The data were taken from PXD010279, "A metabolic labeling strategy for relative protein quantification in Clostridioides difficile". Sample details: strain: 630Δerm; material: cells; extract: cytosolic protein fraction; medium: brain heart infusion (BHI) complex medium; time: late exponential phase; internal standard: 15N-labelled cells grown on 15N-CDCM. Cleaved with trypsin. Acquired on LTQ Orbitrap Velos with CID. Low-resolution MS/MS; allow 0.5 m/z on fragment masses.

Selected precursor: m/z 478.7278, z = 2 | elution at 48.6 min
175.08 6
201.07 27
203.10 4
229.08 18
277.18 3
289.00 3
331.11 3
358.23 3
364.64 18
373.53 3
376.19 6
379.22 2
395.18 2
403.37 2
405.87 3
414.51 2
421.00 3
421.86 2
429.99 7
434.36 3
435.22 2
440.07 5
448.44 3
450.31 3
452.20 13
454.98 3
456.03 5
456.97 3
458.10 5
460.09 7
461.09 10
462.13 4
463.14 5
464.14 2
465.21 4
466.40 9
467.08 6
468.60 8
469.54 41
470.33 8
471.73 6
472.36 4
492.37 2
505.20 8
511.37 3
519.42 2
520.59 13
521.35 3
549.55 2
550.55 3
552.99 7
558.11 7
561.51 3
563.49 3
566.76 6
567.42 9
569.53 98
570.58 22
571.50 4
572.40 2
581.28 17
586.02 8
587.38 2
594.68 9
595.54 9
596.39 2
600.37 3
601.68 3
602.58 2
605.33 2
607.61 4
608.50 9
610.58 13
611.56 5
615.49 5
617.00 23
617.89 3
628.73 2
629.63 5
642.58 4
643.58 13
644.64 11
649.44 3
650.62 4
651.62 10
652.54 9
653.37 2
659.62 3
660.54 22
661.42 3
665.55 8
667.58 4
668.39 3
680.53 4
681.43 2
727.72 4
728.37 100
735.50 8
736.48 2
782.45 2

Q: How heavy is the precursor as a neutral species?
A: The expression (m/z − 1.00728) × 2 evaluates to 955.441 Da.

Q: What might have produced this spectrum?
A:
1. DIFEYNR [99%]

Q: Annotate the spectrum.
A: 728.37 y5, 469.54 precursor-18^2+, 201.07 a2, 229.08 b2, 364.64 y5^2+, 581.28 y4, 452.20 y3, 505.20 b4, 376.19 b3, 175.08 y1, 358.23 b3-18, 782.45 b6

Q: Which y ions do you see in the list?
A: y1, y3, y4 and y5.

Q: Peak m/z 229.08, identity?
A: The ion b2 accounts for m/z 229.08: the first 2 residues (DI), charge 1+.